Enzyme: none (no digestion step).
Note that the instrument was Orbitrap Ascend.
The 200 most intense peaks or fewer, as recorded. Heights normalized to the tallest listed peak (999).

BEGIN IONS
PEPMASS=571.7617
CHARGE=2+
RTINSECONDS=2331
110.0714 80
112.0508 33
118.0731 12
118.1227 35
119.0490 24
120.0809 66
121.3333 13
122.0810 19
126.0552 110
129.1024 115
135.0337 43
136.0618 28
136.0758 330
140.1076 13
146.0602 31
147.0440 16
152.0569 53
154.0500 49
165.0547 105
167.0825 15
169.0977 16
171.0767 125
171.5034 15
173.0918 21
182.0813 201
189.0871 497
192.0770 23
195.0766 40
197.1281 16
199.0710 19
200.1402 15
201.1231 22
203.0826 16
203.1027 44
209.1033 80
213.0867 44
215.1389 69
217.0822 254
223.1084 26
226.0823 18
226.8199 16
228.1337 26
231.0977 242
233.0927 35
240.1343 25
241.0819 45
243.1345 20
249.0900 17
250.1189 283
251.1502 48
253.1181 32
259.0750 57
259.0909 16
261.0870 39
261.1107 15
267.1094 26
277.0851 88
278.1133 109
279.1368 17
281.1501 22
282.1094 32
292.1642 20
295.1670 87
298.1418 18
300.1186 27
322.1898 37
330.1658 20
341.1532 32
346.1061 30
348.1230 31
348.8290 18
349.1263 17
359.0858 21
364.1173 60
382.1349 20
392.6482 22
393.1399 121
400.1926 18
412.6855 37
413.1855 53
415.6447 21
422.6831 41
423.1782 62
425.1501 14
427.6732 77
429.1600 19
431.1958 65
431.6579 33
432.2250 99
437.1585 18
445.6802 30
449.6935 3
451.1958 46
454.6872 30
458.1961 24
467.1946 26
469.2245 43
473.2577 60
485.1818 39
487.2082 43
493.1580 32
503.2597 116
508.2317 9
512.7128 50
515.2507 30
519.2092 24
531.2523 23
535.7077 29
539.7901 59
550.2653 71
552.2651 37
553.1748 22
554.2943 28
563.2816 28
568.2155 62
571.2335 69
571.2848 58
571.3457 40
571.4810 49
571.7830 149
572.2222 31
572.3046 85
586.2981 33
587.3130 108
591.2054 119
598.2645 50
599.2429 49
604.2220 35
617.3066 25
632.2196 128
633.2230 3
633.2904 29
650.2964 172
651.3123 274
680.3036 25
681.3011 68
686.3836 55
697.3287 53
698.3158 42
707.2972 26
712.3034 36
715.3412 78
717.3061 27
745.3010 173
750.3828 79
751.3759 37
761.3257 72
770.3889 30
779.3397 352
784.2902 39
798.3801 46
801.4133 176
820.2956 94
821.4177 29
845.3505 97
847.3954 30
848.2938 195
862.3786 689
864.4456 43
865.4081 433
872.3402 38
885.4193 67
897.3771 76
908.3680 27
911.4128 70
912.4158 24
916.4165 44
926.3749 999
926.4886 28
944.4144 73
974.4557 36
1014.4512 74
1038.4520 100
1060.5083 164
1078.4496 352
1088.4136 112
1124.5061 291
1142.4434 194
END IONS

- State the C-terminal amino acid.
  It is tyrosine (Y).

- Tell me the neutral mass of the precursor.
  Taking the proton mass 1.00728 off the m/z and then multiplying by 2 gives 1141.509 Da.

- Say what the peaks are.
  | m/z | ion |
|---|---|
| 182.0813 | y(1)+ |
| 281.1501 | y(2)+ |
| 770.3889 | y(6)+ |
| 885.4193 | y(7)+ |
| 715.3412 | b(6)+ |
| 862.3786 | b(7)+ |
| 821.4177 | y(7)-CH4SO+ |
| 241.0819 | b(2)-NH3+ |
| 598.2645 | b(5)-H2O+ |
| 599.2429 | b(5)-NH3+ |
| 697.3287 | b(6)-H2O+ |
| 698.3158 | b(6)-NH3+ |
| 798.3801 | b(7)-CH4SO+ |
| 845.3505 | b(7)-NH3+ |
| 422.6831 | b(7)-H2O++ |
| 423.1782 | b(7)-NH3++ |
| 944.4144 | b(8)-NH3+ |
| 136.0758 | immonium Y |

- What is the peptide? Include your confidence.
  QEDSRVM[+15.9949]VY (confidence 0.98)

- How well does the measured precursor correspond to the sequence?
  That is an error of +1.3 ppm, since the calculated m/z is 571.7610.

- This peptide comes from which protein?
  Gamma-secretase subunit APH-1A (APH1A, Q96BI3), residues 248 to 256.

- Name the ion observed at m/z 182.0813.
  m/z 182.0813 corresponds to y(1)+, i.e. the last residue (Y), charge 1+.